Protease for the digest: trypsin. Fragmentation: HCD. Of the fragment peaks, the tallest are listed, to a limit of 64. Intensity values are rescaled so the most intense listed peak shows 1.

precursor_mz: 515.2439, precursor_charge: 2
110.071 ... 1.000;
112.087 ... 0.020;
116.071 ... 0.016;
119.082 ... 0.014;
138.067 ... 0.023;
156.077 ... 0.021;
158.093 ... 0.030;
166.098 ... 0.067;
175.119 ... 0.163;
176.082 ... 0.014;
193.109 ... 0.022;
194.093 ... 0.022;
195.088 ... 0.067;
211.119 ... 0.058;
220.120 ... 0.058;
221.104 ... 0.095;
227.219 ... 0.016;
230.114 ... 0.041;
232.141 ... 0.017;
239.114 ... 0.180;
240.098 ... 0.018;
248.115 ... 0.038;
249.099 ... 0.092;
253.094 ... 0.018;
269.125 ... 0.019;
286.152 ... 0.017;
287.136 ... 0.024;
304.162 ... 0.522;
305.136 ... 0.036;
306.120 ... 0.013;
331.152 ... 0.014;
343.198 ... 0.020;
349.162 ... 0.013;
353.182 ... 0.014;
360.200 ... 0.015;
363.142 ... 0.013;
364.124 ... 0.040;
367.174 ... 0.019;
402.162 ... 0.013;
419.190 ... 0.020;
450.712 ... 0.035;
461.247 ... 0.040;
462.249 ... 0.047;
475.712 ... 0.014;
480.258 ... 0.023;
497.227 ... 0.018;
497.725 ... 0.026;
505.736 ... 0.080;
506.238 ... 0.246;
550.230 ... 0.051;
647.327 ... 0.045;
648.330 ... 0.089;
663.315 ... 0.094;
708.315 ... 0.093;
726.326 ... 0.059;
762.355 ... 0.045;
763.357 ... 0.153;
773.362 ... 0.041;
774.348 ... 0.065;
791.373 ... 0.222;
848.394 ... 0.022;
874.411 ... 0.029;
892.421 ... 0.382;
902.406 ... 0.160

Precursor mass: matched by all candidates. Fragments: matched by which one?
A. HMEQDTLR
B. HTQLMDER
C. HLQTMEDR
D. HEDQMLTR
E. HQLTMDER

B = HTQLMDER. The counts of b and y ions that match are 2 for A, 11 for B, 5 for C, 2 for D and 7 for E.

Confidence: 99%
Interpreted peaks:
y1: 175.12
y2: 304.16
y3: 419.19
y4: 550.23
y5: 663.32
y6: 791.37
y7: 892.42
b2: 239.11
b3: 367.17
b4: 480.26
b6: 726.33
y1-NH3: 158.09
y2-H2O: 286.15
y2-NH3: 287.14
y3-NH3: 402.16
y6-H2O: 773.36
y6-NH3: 774.35
y7-H2O: 874.41
b2-H2O: 221.10
b3-H2O: 349.16
b4-H2O: 462.25
b6-H2O: 708.32
a2: 211.12
precursor-H2O++: 506.24
TQ internal: 230.11
TQL internal: 343.20
imm H: 110.07
imm R-NH3: 112.09
Probably mixed in: QHDWTQGR, 2+, precursor 514.24. Ions: y2 232.14, y3 360.20, y4 461.25, y5 647.33, y6 762.36